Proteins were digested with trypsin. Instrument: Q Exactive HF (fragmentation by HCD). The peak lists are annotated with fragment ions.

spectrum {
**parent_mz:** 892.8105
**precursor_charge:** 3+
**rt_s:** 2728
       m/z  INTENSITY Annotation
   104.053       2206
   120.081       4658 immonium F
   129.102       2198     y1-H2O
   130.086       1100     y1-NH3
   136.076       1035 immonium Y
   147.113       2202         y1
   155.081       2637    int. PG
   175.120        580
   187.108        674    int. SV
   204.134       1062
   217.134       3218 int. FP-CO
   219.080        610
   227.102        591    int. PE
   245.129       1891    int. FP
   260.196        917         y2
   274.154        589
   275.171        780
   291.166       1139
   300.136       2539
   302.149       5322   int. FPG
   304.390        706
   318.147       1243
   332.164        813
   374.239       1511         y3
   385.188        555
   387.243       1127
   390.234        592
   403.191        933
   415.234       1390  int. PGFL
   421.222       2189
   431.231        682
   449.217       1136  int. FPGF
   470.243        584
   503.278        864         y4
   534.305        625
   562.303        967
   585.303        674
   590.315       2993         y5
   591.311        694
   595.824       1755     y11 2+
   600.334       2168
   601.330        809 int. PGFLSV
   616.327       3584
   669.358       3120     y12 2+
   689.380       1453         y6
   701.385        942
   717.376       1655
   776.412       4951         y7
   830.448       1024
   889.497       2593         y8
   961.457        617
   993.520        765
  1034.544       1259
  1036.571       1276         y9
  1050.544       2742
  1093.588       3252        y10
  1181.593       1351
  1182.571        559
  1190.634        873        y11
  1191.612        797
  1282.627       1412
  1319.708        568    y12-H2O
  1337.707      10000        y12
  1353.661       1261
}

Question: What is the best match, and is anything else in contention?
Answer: TLGYIVPEYFRFPGFLSVSENLK
Confidence: almost certain, 99%

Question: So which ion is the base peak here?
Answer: m/z 1337.707 is labelled y12, which refers to the last 12 residues (FPGFLSVSENLK), charge 1+.

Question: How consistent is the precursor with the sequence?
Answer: +3.6 ppm, based on a calculated m/z of 892.8073.

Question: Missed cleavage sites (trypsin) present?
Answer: Missed cleavage count: 1; located after R11.

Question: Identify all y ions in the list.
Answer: y1, y2, y3, y4, y5, y6, y7, y8, y9, y10, y11 and y12.